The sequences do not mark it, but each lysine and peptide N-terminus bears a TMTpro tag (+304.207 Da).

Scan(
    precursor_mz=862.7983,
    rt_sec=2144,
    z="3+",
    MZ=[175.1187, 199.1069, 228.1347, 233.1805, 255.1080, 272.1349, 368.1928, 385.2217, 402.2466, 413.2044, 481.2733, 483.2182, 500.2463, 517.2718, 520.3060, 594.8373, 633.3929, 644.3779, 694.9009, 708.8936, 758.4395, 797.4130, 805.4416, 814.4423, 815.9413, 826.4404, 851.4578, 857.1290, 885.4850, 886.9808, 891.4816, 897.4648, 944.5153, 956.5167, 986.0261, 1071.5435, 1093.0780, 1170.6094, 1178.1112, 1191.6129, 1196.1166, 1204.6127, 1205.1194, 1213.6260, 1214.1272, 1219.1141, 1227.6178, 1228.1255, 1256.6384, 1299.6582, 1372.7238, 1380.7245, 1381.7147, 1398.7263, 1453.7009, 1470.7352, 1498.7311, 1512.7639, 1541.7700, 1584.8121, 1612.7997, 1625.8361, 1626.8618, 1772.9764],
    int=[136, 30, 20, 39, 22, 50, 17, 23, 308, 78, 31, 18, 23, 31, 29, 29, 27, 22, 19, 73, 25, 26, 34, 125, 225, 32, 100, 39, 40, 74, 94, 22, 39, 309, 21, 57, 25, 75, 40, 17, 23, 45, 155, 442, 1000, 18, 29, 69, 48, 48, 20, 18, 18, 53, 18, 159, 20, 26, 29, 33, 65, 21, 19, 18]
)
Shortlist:
1) SQLGDRLNVEVDAAPTVDLNR [99%]
PTMs: only the fixed ones | Mass error: -0.1 ppm | Share of listed intensity explained: 49% | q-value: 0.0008 | Measured neutral mass: 2585.373 Da | Order taken from the database: S1-Q2, G4-D5, P15-T16, L19-N20
Ions assigned: {"175.1187": "y1", "199.1069": "PT internal", "228.1347": "LN internal", "272.1349": "y2-NH3", "385.2217": "y3-NH3", "402.2466": "y3", "413.2044": "PTVD internal", "481.2733": "b6 2+", "500.2463": "y4-NH3", "517.2718": "y4", "520.3060": "b2", "594.8373": "b8 2+", "633.3929": "b3", "644.3779": "b9 2+", "708.8936": "b10 2+", "797.4130": "y7-NH3", "805.4416": "b5", "814.4423": "y7", "815.9413": "b12 2+", "851.4578": "b13 2+", "857.1290": "p-NH3 3+", "885.4850": "y8", "886.9808": "b14 2+", "891.4816": "y16 2+", "944.5153": "b6-NH3", "956.5167": "y9", "986.0261": "b16 2+", "1071.5435": "y10", "1093.0780": "b18 2+", "1170.6094": "y11", "1299.6582": "y12", "1380.7245": "y13-H2O", "1381.7147": "y13-NH3", "1398.7263": "y13", "1512.7639": "y14", "1625.8361": "y15"}

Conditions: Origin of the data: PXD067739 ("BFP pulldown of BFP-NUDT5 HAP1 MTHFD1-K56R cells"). The origin of the sample is Homo sapiens. The digesting enzyme was trypsin. The measurements used Orbitrap Fusion Lumos as the mass spectrometer and HCD for fragmentation.